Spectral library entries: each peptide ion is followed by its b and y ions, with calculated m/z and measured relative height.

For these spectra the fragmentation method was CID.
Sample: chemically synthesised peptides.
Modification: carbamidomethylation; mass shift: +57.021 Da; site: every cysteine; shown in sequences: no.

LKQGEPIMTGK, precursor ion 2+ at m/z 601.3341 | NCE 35
204.134 2 y2
242.186 29 b2
275.157 1 y5++
305.182 7 y3
327.184 1 b6++
370.245 24 b3
388.205 1 y7++
416.715 2 y8++
427.266 2 b4
436.222 11 y4
449.247 1 b8++
480.745 4 y9++
499.771 10 b9++
528.281 1 b10++
544.792 42 y10++
549.307 14 y5
556.309 21 b5
646.359 48 y6
653.362 1 b6
766.446 7 b7
775.402 6 y7
832.423 67 y8
897.486 9 b8
960.482 100 y9
998.534 9 b9
1055.555 4 b10
1088.577 1 y10

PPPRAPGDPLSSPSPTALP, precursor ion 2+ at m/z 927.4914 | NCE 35
292.166 1 b3
300.192 1 y3
401.239 1 y4
443.233 1 b9++
448.267 3 b4
498.292 2 y5
519.304 3 b5
543.291 2 b11++
585.324 3 y6
616.357 2 b6
635.333 2 b13++
673.378 5 b7
678.849 5 b14++
682.377 8 y7
727.375 7 b15++
769.409 11 y8
777.899 8 b16++
788.405 100 b8
813.418 26 b17++
830.439 12 y17++
856.441 28 y9
869.960 72 b18++
878.965 25 y18++
885.458 11 b9
969.525 2 y10
998.542 6 b10
1066.578 47 y11
1085.574 8 b11
1172.606 7 b12
1181.605 2 y12
1238.626 2 y13
1269.659 2 b13
1335.679 3 y14
1356.691 2 b14
1406.716 1 y15
1453.743 2 b15
1554.791 1 b16
1562.817 3 y16
1625.828 2 b17
1659.870 1 y17
1738.912 1 b18
1756.923 1 y18

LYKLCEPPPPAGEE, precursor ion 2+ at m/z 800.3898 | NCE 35
277.103 2 y2
277.155 2 b2
334.124 2 y3
405.162 3 y4
405.250 3 b3
501.260 1 b8++
502.214 9 y5
518.334 5 b4
598.313 1 b10++
599.267 25 y6
633.831 4 b11++
662.316 14 y12++
662.342 14 b12++
678.364 12 b5
696.320 16 y7
726.863 25 b13++
743.848 1 y13++
793.373 100 y8
807.407 37 b6
904.460 10 b7
922.415 11 y9
1001.512 10 b8
1082.446 3 y10
1098.565 10 b9
1195.530 20 y11
1195.618 20 b10
1266.655 8 b11
1323.625 12 y12
1323.677 12 b12
1452.719 1 b13
1486.688 1 y13